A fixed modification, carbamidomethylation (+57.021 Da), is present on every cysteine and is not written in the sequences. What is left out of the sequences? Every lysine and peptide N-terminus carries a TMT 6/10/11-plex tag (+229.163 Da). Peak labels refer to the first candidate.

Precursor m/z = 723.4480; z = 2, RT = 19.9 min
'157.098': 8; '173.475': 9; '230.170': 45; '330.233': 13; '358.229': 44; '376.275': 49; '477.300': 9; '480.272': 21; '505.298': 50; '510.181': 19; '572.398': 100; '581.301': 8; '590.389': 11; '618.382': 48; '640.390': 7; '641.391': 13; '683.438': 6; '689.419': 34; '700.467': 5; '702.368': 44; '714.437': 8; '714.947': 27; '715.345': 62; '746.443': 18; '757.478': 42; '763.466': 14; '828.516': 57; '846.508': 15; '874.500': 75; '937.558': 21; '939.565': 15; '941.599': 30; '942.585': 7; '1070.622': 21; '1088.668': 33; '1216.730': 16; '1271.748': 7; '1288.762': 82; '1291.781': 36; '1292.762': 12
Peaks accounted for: y3 572.398, b6 874.500, y6 828.516, b2 505.298, y1 376.275, b3 618.382, cleaved tag 230.170, b1 358.229, y5 757.478, b4 689.419, y8 1088.668, y7 941.599, b8 1070.622, b5 746.443, a6 846.508, a1 330.233, a3 590.389, a2 477.300, p-H2O^2+ 714.437
Suggested sequence: QFIAGQPVK
Est. probability: 0.99
Other contenders: none found
Modified residues: only the fixed ones
Elemental formula: C62[13C]8H114N14[15N]2O16
Matched intensity: 62%
Cleavages seen: 7 of 8
Protein: Translocon-associated protein subunit alpha (CHLRE_17g741000v5, A8JE83)
Location: 56-64
Protein's organism: Chlamydomonas reinhardtii

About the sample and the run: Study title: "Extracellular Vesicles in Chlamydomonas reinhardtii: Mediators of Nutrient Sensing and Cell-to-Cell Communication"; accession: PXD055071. The material is from Chlamydomonas reinhardtii. Conditions of this sample: material: extracellular vesicles from culture medium. Cleavage enzyme: trypsin. The mass spectrometer used was Orbitrap Fusion, with HCD as the fragmentation method.